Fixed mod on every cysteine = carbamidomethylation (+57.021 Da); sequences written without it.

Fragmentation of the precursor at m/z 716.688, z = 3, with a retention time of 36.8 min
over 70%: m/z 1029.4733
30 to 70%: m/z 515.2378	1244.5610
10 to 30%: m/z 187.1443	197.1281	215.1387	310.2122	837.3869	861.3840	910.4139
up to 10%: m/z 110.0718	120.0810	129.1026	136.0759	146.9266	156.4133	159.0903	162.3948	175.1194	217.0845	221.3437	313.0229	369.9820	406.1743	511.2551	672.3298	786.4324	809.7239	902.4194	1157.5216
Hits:
#1 LTIFGNSAVSQPASSSNHSSR as its M+1 isotope [strong]
Modified residues: none
Formula: C89H143N29O33
Monoisotopic mass: 2146.0403 Da
Observed mass: 2147.042 Da (M+1 peak)
Ions assigned: H immonium (110.07), F immonium (120.08), y1 (175.12), a2 (187.14), b2-H2O (197.13), b2 (215.14), b3-H2O (310.21), internal FGNS (406.17), y10++ (515.24), y13++ (672.33), y8 (861.38), y18++ (910.41), y10 (1029.47), y11 (1157.52), y12 (1244.56)

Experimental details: The biological source of the sample is Homo sapiens. enzyme=trypsin. Note that fragmentation was by HCD.